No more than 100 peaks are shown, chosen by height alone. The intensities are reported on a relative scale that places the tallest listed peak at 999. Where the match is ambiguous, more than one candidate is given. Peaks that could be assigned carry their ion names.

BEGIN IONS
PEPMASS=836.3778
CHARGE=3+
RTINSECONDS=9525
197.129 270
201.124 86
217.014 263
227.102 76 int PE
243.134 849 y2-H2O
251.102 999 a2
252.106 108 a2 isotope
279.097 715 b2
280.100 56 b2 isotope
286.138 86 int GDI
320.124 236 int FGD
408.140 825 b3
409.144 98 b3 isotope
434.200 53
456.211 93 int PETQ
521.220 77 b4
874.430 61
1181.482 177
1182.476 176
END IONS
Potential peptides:
#1 DYELPETQTGFSM[+15.9949]ADLFGDIEL	tentative
Observed mass: 2506.112 Da

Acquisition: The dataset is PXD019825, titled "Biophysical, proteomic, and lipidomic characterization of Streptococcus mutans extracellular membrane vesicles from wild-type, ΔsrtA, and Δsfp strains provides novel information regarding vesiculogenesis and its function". The sample derives from Streptococcus mutans serotype C. Recorded for this sample: material: cytoplasmic membrane; medium: Terleckyj defined medium; genotype: srtA deletion. Proteolysis: trypsin. Tandem mass spectra were obtained on Q Exactive HF.